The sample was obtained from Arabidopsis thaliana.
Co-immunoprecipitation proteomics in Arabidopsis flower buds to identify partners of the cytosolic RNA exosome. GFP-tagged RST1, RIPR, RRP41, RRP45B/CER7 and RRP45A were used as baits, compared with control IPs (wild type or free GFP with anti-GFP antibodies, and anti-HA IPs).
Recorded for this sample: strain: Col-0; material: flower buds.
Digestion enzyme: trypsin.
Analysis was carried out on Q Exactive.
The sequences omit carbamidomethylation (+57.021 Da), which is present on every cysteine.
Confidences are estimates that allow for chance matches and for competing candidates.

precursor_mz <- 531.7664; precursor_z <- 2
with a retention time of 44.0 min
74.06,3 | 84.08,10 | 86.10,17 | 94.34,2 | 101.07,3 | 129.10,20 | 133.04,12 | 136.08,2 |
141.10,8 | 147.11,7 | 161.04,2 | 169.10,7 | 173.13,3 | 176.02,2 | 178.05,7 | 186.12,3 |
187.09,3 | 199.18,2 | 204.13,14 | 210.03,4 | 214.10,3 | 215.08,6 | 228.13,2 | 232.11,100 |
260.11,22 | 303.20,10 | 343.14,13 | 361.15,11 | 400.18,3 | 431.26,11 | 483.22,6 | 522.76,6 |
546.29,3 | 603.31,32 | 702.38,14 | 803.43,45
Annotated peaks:
232.11  a2
803.43  y9
603.31  y7
260.11  b2
129.10  y1-18
204.13  y2
702.38  y8
343.14  b3-18
133.04  a1
361.15  b3
431.26  y5
303.20  y3
84.08  K-17 immonium
147.11  y1
522.76  precursor-18^2
186.12  y2-18
74.06  T immonium
546.29  y6
Plausible peptides: {"CVTVGDGAVGK": "near certain"}
Molecular formula: C43H75N13O16S
Mass error: +0.7 ppm
Matched intensity: 80%
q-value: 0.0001
Observed mass: 1061.518 Da
Order taken from the database: C1-V2, G7-A8